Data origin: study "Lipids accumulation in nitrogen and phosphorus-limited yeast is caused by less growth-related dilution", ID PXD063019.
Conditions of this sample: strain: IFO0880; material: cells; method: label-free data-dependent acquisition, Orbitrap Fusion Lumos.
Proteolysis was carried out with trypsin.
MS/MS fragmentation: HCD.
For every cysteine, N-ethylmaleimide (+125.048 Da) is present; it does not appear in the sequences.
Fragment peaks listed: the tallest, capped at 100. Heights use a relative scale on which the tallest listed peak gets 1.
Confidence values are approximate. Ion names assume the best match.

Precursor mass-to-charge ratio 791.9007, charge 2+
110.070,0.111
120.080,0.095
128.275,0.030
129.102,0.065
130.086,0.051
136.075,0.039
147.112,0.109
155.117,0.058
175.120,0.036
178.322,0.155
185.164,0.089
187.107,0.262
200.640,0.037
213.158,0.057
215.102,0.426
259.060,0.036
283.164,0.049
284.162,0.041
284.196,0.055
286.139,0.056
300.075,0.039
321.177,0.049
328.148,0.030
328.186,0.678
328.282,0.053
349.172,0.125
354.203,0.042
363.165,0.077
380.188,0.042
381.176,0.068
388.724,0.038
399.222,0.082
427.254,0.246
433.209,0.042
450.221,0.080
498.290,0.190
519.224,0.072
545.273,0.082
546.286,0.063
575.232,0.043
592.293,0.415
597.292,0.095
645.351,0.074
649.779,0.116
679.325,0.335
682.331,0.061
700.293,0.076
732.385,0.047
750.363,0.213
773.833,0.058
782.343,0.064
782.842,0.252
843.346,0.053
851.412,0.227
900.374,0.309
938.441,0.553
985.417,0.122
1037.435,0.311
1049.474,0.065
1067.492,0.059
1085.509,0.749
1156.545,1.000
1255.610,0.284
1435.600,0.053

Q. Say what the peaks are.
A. 120.08 is immonium F; 129.10 is y_1-H2O; 130.09 is y_1-NH3; 147.11 is y_1; 185.16 is int. VL-CO; 187.11 is a_2; 213.16 is int. VL; 215.10 is b_2; 284.20 is int. LVA; 321.18 is y_3; 328.19 is b_3; 427.25 is b_4; 498.29 is b_5; 592.29 is y_6; 645.35 is b_6; 679.33 is y_7; 732.39 is b_7; 750.36 is y_8; 851.41 is y_9; 938.44 is y_10; 1067.49 is y_11-H2O; 1085.51 is y_11; 1156.55 is y_12; 1255.61 is y_13

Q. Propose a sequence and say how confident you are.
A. DVLVAFSTASPSSSSK
Conf.: confident, 99%
Competing matches: nothing close

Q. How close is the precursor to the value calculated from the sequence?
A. Theory gives m/z 791.9016; the error is then -1.1 ppm.

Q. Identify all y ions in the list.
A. y1, y3, y6, y7, y8, y9, y10, y11, y12 and y13.

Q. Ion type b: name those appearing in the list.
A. b2, b3, b4, b5, b6 and b7.

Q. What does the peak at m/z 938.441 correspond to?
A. Identity of m/z 938.441: y_10 - the last 10 residues (STASPSSSSK), charge 1+.